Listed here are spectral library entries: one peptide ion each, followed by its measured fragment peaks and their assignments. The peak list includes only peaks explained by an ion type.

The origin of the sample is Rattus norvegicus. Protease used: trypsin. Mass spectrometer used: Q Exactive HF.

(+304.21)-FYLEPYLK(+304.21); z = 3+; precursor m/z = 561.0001
120.081 = 51 imm. F
136.076 = 30 imm. Y
215.139 = 2 int LE-28
233.128 = 42 int PY-28
243.134 = 4 int LE
261.123 = 18 int PY
305.214 = 14 tag ion
424.288 = 10 a1
451.320 = 91 y1
452.283 = 52 b1
564.404 = 81 y2
587.351 = 15 a2
615.346 = 100 b2
700.435 = 12 a3
727.468 = 33 y3
728.430 = 64 b3
824.520 = 36 y4
829.478 = 14 a4
857.472 = 88 b4
954.522 = 2 b5
1089.593 = 2 a6
1117.589 = 2 b6
Probability: 99%